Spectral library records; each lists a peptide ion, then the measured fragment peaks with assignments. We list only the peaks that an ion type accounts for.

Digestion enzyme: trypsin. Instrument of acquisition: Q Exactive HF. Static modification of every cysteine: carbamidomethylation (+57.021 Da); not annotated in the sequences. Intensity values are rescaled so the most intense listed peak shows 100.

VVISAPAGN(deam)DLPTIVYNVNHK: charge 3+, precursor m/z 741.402
171.149: I = 83 (a2)
199.144: I = 100 (b2)
226.118: I = 27 (PAG internal)
240.134: I = 29 (APA internal)
266.161: I = 10 (y2-H2O)
284.172: I = 26 (y2)
312.227: I = 16 (b3)
371.228: I = 9 (VISA internal)
381.249: I = 18 (b4-H2O)
398.215: I = 16 (y3)
456.171: I = 39 (PAGN(deam)D internal)
569.255: I = 21 (PAGN(deam)DL internal)
592.823: I = 14 (y10(2+))
611.325: I = 12 (y5)
774.388: I = 31 (y6)
792.906: I = 7 (y14(2+))
873.457: I = 34 (y7)
876.948: I = 50 (y16(2+))
912.471: I = 8 (y17(2+))
986.548: I = 8 (y8)
1087.591: I = 9 (y9)
1167.618: I = 19 (y10-NH3)
1184.642: I = 78 (y10)
1297.727: I = 16 (y11)
1412.755: I = 10 (y12)
1527.768: I = 7 (y13)
1584.794: I = 10 (y14)
Match confidence: 98%

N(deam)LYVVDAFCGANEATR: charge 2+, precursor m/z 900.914
136.076: I = 100 (imm. Y)
175.119: I = 22 (y1)
201.123: I = 30 (a2)
229.118: I = 39 (b2)
235.144: I = 16 (YV-CO internal)
249.160: I = 8 (LY-CO internal)
263.138: I = 11 (YV internal)
277.155: I = 5 (LY internal)
286.139: I = 5 (VDA internal)
392.181: I = 60 (b3)
463.255: I = 2 (a4)
473.240: I = 2 (b4-H2O)
477.237: I = 2 (YVVD internal)
491.250: I = 18 (b4)
590.289: I = 3 (y5)
661.327: I = 3 (y6)
718.347: I = 21 (y7)
878.376: I = 28 (y8)
1025.446: I = 34 (y9)
1096.479: I = 25 (y10)
1211.509: I = 54 (y11)
1310.577: I = 44 (y12)
1409.644: I = 13 (y13)
Match confidence: 98%

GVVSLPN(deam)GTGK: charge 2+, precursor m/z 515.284
72.081: I = 63 (imm. V)
84.081: I = 32 (imm. K-NH3)
86.097: I = 100 (imm. L/I)
129.102: I = 56 (a2)
147.113: I = 18 (y1)
157.097: I = 15 (b2)
187.107: I = 6 (y2-NH3)
211.144: I = 5 (LP internal)
256.165: I = 3 (b3)
305.182: I = 2 (y3)
325.186: I = 3 (b4-H2O)
362.203: I = 4 (y4)
477.230: I = 2 (y5)
556.270: I = 3 (y6-H2O)
574.283: I = 23 (y6)
687.369: I = 2 (y7)
774.399: I = 6 (y8)
873.466: I = 3 (y9)
Match confidence: 99%